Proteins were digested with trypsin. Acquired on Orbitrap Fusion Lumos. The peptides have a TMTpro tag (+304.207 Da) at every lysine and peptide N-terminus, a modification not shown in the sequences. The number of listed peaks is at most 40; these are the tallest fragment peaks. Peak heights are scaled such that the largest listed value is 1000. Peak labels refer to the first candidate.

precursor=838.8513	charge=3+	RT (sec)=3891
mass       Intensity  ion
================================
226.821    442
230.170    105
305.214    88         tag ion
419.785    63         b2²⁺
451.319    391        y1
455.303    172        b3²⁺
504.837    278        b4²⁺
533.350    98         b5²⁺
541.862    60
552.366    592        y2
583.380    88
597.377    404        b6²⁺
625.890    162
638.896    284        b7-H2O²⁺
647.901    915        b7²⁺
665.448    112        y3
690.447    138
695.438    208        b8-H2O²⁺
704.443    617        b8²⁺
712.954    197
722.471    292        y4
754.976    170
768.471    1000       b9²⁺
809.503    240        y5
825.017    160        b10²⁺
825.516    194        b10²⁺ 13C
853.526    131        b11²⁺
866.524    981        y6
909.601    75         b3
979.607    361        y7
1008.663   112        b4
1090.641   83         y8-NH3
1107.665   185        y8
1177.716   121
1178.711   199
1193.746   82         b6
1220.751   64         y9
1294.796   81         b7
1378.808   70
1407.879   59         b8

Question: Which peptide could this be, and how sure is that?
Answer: KTAVGQTIQIGSGITK (99%)

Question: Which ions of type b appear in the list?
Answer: b2, b3, b4, b5, b6, b7, b8, b9, b10 and b11.